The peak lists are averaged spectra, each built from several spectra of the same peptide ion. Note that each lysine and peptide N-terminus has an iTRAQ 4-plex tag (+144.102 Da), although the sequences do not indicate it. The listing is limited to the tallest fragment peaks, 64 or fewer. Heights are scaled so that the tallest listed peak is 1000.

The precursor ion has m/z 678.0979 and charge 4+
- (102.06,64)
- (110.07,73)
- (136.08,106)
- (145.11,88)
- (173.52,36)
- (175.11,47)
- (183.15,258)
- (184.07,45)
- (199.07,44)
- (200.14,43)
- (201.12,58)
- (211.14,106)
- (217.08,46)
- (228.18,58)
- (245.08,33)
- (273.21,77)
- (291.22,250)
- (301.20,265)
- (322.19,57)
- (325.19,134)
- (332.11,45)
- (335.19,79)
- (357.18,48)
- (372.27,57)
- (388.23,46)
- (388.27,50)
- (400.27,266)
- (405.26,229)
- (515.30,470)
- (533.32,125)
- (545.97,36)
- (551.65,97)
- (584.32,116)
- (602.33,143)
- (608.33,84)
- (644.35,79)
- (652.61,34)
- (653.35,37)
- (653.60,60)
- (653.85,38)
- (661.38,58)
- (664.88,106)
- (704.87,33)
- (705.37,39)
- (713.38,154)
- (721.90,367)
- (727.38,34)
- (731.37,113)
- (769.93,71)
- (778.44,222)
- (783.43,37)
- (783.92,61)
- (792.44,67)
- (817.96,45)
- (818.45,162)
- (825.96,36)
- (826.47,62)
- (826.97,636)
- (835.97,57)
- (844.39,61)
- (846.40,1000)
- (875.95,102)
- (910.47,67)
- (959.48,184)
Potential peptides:
1. GVVDSEDLPLNISRES[Phospho]LQQNK | 55%
2. GVVDSEDLPLNIS[Phospho]RESLQQNK | 45%
Too few site-determining ions to place the modification firmly.
Identified fragments for the first candidate: {"291.22": "y1 +K", "405.26": "y2 +N", "533.32": "y3 +Q", "661.38": "y4 +Q", "875.95": "y13^2", "301.20": "b2 +GV", "400.27": "b3 +V", "515.30": "b4 +D", "602.33": "b5 +S", "731.37": "b6 +E", "846.40": "b7 +D", "959.48": "b8 +L", "388.23": "y2-17", "644.35": "y4-17", "608.33": "y9-98^2", "664.88": "y10-98^2", "721.90": "y11-98^2", "778.44": "y12-98^2", "826.97": "y13-98^2", "273.21": "a2", "372.27": "a3", "653.60": "prec-98^4", "183.15": "int. LP-28", "199.07": "int. SE-18", "201.12": "int. IS", "211.14": "int. LP", "217.08": "int. SE", "245.08": "int. ED", "325.19": "int. PLN", "332.11": "int. DSE", "102.06": "Imm-E", "145.11": "intact tag", "653.85": "prec-98^4 iso1"}

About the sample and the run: The sample under study is from Plasmodium falciparum. Fragmentation by HCD.